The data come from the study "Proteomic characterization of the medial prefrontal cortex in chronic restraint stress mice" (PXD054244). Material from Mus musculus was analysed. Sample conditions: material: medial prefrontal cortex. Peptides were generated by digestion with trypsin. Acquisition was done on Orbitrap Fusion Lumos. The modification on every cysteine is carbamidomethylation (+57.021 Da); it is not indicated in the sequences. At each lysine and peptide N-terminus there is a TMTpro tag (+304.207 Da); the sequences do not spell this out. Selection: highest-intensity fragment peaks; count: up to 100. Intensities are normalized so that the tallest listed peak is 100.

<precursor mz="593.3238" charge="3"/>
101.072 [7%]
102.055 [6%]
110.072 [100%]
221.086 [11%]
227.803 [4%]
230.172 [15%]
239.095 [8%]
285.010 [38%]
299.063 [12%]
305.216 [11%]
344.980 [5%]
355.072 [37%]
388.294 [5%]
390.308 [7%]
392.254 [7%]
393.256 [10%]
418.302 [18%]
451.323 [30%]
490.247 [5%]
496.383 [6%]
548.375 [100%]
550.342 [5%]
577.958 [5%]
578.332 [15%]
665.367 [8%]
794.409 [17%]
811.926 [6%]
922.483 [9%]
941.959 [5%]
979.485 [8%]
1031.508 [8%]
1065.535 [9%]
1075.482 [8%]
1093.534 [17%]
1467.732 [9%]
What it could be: {"LCSEQGNHPK": "99%"}
PTMs: only the fixed ones | Precursor error: +3.2 ppm | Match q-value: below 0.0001 | Protein's organism: Mus musculus
Explained peaks:
* 110.072 = immonium H
* 548.375 = y2
* 451.323 = y1
* 418.302 = b1
* 794.409 = b4
* 1093.534 = b7
* 578.332 = b2
* 305.216 = tag ion
* 1065.535 = a7
* 665.367 = b3
* 979.485 = b6
* 390.308 = a1
* 101.072 = immonium Q
* 102.055 = immonium E
* 550.342 = a2